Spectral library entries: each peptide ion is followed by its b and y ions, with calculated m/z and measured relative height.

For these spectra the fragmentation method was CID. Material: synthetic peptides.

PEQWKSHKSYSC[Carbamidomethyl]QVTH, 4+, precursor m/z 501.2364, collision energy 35
156.077=39 = y1|178.600=1 = y3 2+|227.103=30 = b2|242.629=4 = y4 2+|257.124=27 = y2|298.480=5 = b7 3+|322.645=14 = y5 2+|335.171=8 = b5 2+|
341.179=17 = b8 3+|355.161=31 = b3|356.193=55 = y3|366.161=11 = y6 2+|370.189=11 = b9 3+|378.687=10 = b6 2+|416.193=13 = y10 3+|424.544=25 = b10 3+|
445.203=83 = y11 3+|447.217=29 = b7 2+|453.554=78 = b11 3+|484.251=48 = y4|487.902=47 = y12 3+|491.208=13 = y8 2+|506.898=16 = b12 3+|511.264=14 = b8 2+|
541.241=27 = b4|549.584=81 = b13 3+|549.928=33 = y13 3+|554.780=7 = b9 2+|555.256=25 = y9 2+|582.607=49 = b14 3+|592.614=71 = y14 3+|616.290=99 = b15 3+|
623.785=46 = y10 2+|635.628=53 = y15 3+|636.312=100 = b10 2+|644.282=36 = y5|667.301=95 = y11 2+|669.336=27 = b5|679.828=13 = b11 2+|731.314=20 = y6|
756.367=1 = b6|759.843=29 = b12 2+|824.388=40 = y13 2+|873.407=18 = b14 2+|893.426=2 = b7|894.377=6 = y7|981.409=12 = y8|1109.504=2 = y9

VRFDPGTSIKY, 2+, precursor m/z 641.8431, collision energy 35
256.177=1 = b2|310.176=8 = y2|423.260=1 = y3|430.717=1 = b8 2+|510.292=2 = y4|518.272=100 = b4|551.306=4 = b10 2+|611.340=1 = y5|
672.346=1 = b6|765.414=72 = y7|773.394=3 = b7|860.426=9 = b8|973.510=39 = b9|1101.605=2 = b10

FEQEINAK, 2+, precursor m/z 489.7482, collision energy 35
147.113=1 = y1|218.150=3 = y2|277.118=45 = b2|332.193=14 = y3|351.693=10 = y6 2+|405.177=9 = b3|445.277=12 = y4|534.219=5 = b4|
574.320=25 = y5|647.304=5 = b5|702.378=100 = y6|761.346=2 = b6|831.421=6 = y7|832.384=4 = b7

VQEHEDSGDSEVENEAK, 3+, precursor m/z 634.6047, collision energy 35
218.150=5 = y2|228.134=3 = b2|345.177=11 = y6 2+|347.193=3 = y3|409.698=2 = y7 2+|413.172=2 = b7 2+|441.683=2 = b8 2+|453.214=12 = y8 2+|
461.235=21 = y4|494.236=1 = b4|499.197=31 = b9 2+|510.728=2 = y9 2+|539.238=2 = y10 2+|542.713=30 = b10 2+|582.754=1 = y11 2+|590.278=94 = y5|
607.234=100 = b11 2+|623.278=55 = b5|656.768=41 = b12 2+|689.346=95 = y6|704.789=2 = y13 2+|721.289=16 = b13 2+|738.305=6 = b6|778.311=2 = b14 2+|
818.389=21 = y7|825.337=6 = b7|837.840=8 = y15 2+|842.832=14 = b15 2+|878.351=18 = b16 2+|882.359=5 = b8|901.869=2 = y16 2+|905.421=12 = y8|
997.386=19 = b9|1020.448=1 = y9|1077.469=1 = y10|1084.418=5 = b10|1213.460=10 = b11

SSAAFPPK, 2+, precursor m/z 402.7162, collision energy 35
147.113=19 = y1|175.071=64 = b2|244.166=11 = y2|244.647=3 = y4 2+|246.108=11 = b3|280.166=5 = y5 2+|315.684=12 = y6 2+|317.146=31 = b4|
341.218=78 = y3|359.200=39 = y7 2+|464.214=35 = b5|488.287=41 = y4|559.324=44 = y5|561.267=12 = b6|630.361=100 = y6|658.320=19 = b7|
717.393=2 = y7

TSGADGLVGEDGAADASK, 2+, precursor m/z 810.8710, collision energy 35
305.182=3 = y3|420.209=4 = y4|432.173=6 = b5|491.246=5 = y5|562.283=2 = y6|566.778=8 = y12 2+|602.278=9 = b7|619.305=10 = y7|
688.320=1 = y15 2+|701.346=18 = b8|716.831=7 = y16 2+|734.332=15 = y8|758.368=2 = b9|863.374=9 = y9|887.411=4 = b10|920.396=100 = y10|
1002.437=6 = b11|1019.464=52 = y11|1130.496=2 = b13|1132.548=5 = y12|1189.570=18 = y13|1201.533=2 = b14|1304.596=7 = y14|1316.560=3 = b15|
1387.597=2 = b16|1474.629=1 = b17

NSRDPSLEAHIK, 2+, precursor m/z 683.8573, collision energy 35
260.197=7 = y2|358.183=4 = b3|385.693=2 = b7 2+|397.256=9 = y3|450.215=3 = b8 2+|468.293=28 = y4|473.210=67 = b4|485.733=6 = b9 2+|
554.263=100 = b10 2+|570.263=2 = b5|583.320=3 = y10 2+|597.336=2 = y5|610.805=87 = b11 2+|626.836=4 = y11 2+|657.295=7 = b6|710.420=2 = y6|
770.379=8 = b7|797.452=2 = y7|894.504=60 = y8|899.422=48 = b8|970.459=65 = b9|1009.531=5 = y9|1107.518=18 = b10|1220.602=4 = b11

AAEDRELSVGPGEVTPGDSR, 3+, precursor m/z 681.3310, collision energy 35
262.151=15 = y2|266.130=6 = y5 2+|316.654=3 = y6 2+|393.193=1 = b7 2+|434.199=3 = y4|436.709=1 = b8 2+|486.243=4 = b9 2+|507.746=73 = y10 2+|
514.754=11 = b10 2+|531.252=69 = y5|536.257=57 = y11 2+|543.252=3 = b5|563.280=3 = b11 2+|585.791=19 = y12 2+|591.791=10 = b12 2+|629.307=27 = y13 2+|
632.300=100 = y6|656.312=35 = b13 2+|672.295=10 = b6|705.847=57 = b14 2+|731.368=46 = y7|756.370=65 = b15 2+|785.379=26 = b7|828.421=2 = y16 2+|
833.408=1 = b17 2+|860.411=10 = y8|872.411=16 = b8|885.935=2 = y17 2+|890.921=9 = b18 2+|917.432=12 = y9|950.456=2 = y18 2+|971.479=66 = b9|
1014.485=15 = y10|1028.501=37 = b10|1071.506=12 = y11|1182.575=1 = b12|1311.618=2 = b13|1410.686=2 = b14|1511.734=2 = b15

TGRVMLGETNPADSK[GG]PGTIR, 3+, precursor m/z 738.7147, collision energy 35
272.166=1 = y5 2+|288.203=2 = y2|315.178=2 = b3|329.689=2 = b6 2+|358.200=1 = b7 2+|389.251=2 = y3|393.235=2 = y6 2+|414.246=3 = b4|
422.721=2 = b8 2+|436.751=6 = y7 2+|446.272=3 = y4|473.245=3 = b9 2+|494.265=2 = y8 2+|530.266=7 = b10 2+|543.325=100 = y5|545.286=9 = b5|
578.309=39 = y10 2+|578.793=23 = b11 2+|614.311=7 = b12 2+|635.331=4 = y11 2+|658.370=13 = b6|671.825=8 = b13 2+|685.855=6 = y12 2+|715.392=8 = b7|
778.887=3 = y14 2+|785.463=7 = y6|835.429=2 = y15 2+|836.410=33 = b15 2+|844.435=14 = b8|872.495=13 = y7|884.936=2 = b16 2+|900.949=1 = y16 2+|
913.447=2 = b17 2+|945.482=9 = b9|950.483=3 = y17 2+|963.971=2 = b18 2+|987.522=19 = y8|1020.513=3 = b19 2+|1058.559=5 = y9|1059.525=43 = b10|
1155.612=12 = y10|1156.578=7 = b11|1227.615=5 = b12|1342.642=5 = b13

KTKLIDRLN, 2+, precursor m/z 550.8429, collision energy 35
230.150=19 = b2|358.245=12 = b3|402.246=31 = y3|428.274=15 = b7 2+|436.272=42 = y7 2+|471.329=38 = b4|484.816=81 = b8 2+|486.795=81 = y8 2+|
517.273=31 = y4|584.413=12 = b5|630.357=69 = y5|699.440=35 = b6|743.441=100 = y6|855.541=12 = b7|871.536=46 = y7|968.625=8 = b8|
972.584=42 = y8

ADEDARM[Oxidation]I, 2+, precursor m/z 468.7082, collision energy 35
187.071=54 = b2|253.641=4 = y4 2+|279.137=25 = y2|311.155=2 = y5 2+|316.114=30 = b3|329.643=3 = b6 2+|375.676=72 = y6 2+|403.161=64 = b7 2+|
431.141=32 = b4|433.190=35 = y7 2+|435.238=50 = y3|502.178=19 = b5|506.276=61 = y4|621.302=100 = y5|658.279=26 = b6|750.345=94 = y6|
805.315=23 = b7|865.372=5 = y7

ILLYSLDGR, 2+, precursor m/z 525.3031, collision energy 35
227.175=40 = b2|232.140=5 = y2|340.259=18 = b3|347.167=9 = y3|412.219=11 = y7 2+|460.251=10 = y4|468.761=2 = y8 2+|503.323=11 = b4|
547.283=33 = y5|590.355=4 = b5|703.439=4 = b6|710.347=56 = y6|818.466=5 = b7|823.431=100 = y7|936.515=4 = y8

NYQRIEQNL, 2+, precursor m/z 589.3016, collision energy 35
246.145=30 = y2|278.114=18 = b2|374.203=31 = y3|402.704=2 = b6 2+|406.172=11 = b3|450.749=4 = y7 2+|466.733=34 = b7 2+|503.246=24 = y4|
523.754=100 = b8 2+|532.280=15 = y8 2+|562.273=25 = b4|616.330=13 = y5|675.357=74 = b5|772.431=25 = y6|804.400=92 = b6|900.490=49 = y7|
932.458=87 = b7|1046.501=7 = b8

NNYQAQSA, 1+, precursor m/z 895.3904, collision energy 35
376.183=2 = y4|392.156=26 = b3|504.241=22 = y5|520.215=29 = b4|591.252=59 = b5|667.305=21 = y6|719.311=86 = b6|781.348=5 = y7|
806.343=100 = b7